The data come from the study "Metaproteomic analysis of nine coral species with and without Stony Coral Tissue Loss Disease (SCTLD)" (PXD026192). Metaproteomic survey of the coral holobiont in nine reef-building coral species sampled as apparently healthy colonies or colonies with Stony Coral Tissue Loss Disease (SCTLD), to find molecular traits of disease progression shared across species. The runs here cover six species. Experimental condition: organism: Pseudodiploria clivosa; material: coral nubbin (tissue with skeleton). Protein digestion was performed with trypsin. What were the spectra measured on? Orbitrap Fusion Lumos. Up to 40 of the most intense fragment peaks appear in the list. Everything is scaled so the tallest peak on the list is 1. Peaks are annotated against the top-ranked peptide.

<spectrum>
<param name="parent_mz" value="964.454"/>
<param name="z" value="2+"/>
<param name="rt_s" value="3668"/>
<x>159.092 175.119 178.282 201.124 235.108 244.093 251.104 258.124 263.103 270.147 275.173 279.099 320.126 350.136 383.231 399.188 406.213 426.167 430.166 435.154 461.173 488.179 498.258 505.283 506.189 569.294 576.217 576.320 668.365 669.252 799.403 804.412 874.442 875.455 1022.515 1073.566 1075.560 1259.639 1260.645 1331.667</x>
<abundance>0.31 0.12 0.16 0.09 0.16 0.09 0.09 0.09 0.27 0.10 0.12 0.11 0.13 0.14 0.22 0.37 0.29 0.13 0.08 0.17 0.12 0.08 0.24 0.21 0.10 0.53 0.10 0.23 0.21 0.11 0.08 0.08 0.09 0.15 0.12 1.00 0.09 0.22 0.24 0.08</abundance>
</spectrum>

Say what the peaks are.
y3 275.173
y4 406.213
y5 505.283
y6 576.320
y9 875.455
y11 1073.566
y12 1259.639
b3 320.126
b4 435.154
b6 669.252
y2-NH3 201.124
int(YA) 235.108
int(N[Deamidated]Y-CO) 251.104
int(AW) 258.124
int(DF) 263.103
int(PTA) 270.147
int(N[Deamidated]Y) 279.099
int(N[Deamidated]YA) 350.136
int(PTAE) 399.188
int(FN[Deamidated]Y) 426.167
int(PTAEV) 498.258
int(PTAEVA) 569.294
imm W 159.092
y12 13C 1260.645

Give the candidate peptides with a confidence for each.
GDFN[Deamidated]YAWPTAEVAVMGAK - 90% or GDFN[Deamidated]AYWPTAEVAVMGAK - 5%
These differ by one swap of neighbours.

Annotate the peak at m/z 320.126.
You are looking at b3 at m/z 320.126, which corresponds to the first 3 residues (GDF), charge 1+.

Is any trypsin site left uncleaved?
No missed cleavages.

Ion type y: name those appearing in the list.
y3, y4, y5, y6, y9, y11 and y12.